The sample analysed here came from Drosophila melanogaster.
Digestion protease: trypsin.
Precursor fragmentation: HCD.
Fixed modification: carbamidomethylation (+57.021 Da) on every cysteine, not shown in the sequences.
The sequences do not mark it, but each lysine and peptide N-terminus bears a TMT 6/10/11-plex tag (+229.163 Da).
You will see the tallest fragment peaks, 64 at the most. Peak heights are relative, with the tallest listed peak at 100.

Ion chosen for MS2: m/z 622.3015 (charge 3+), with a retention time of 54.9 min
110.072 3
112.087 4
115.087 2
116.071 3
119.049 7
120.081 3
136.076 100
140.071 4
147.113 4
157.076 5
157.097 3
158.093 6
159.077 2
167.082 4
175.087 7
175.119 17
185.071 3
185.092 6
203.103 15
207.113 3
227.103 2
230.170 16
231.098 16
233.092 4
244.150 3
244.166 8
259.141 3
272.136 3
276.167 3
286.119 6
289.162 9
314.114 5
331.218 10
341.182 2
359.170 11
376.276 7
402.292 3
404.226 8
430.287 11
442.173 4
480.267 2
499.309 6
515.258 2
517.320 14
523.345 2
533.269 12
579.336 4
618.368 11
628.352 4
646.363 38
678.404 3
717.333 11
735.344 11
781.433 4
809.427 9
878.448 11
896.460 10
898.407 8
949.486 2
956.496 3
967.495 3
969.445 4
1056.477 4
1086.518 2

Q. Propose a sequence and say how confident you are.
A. {"TVSEYSAYW[Oxidation]EQTR": "probable, 90%"}

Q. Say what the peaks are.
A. 175.119 = y1; 276.167 = y2; 404.226 = y3; 533.269 = y4; 735.344 = y5; 898.407 = y6; 969.445 = y7; 1056.477 = y8; 331.218 = b1; 430.287 = b2; 517.320 = b3; 646.363 = b4; 809.427 = b5; 896.460 = b6; 967.495 = b7; 158.093 = y1-NH3; 259.141 = y2-NH3; 515.258 = y4-H2O; 717.333 = y5-H2O; 359.170 = y5-H2O 2+; 499.309 = b3-H2O; 628.352 = b4-H2O; 878.448 = b6-H2O; 949.486 = b7-H2O; 402.292 = a2; 618.368 = a4; 781.433 = a5; 159.077 = int SA; 112.087 = imm(R-NH3); 136.076 = imm(Y); 230.170 = cleaved tag

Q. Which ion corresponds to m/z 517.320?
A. The ion b3 gives the peak at m/z 517.320; it corresponds to the first 3 residues (TVS), charge 1+.

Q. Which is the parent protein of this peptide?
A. Pyruvate carboxylase (Pcb, Q0E9E2), residues 849 to 861 (not unique: other genes encoding it, 1).